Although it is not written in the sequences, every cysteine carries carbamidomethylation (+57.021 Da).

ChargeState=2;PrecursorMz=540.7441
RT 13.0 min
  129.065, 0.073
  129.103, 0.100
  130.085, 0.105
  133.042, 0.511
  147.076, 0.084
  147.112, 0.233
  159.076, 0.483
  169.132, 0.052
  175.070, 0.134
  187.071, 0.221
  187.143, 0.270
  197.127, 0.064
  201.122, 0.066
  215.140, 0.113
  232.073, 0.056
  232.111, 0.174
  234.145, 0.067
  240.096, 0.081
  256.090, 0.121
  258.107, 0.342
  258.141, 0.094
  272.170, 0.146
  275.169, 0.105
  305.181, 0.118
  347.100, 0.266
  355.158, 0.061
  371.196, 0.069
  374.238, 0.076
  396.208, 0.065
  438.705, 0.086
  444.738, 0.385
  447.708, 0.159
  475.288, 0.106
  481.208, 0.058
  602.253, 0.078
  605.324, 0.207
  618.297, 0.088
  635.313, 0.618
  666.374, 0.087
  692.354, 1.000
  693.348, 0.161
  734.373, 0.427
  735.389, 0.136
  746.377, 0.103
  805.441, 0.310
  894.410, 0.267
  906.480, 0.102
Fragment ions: 147.112 (y1 +K) | 275.169 (y2 +Q) | 374.238 (y3 +V) | 475.288 (y4 +T) | 635.313 (y5 +C) | 894.410 (y7 +CV) | 447.708 (y7^2+) | 187.071 (b2 +DA) | 347.100 (b3 +C) | 129.103 (y1-18) | 130.085 (y1-17) | 258.141 (y2-17) | 438.705 (y7-18^2+) | 159.076 (a2) | 133.042 (imm. C(cam))
Proposed peptide: DACVCTVQK [0.99]
Molecular formula: C42H73N13O16S2
Mass error: -0.3 ppm
Explained intensity: 39%
Measured neutral mass: 1079.474 Da
Residues the ladder does not order: D1-A2

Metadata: This sample is of Caenorhabditis elegans origin. Conditions of this sample: material: embryos; treatment: heat stress (26 °C); extract: GFP-Trap immunoprecipitation. Proteolysis: trypsin. Instrument: Orbitrap Exploris 480 (fragmentation by HCD).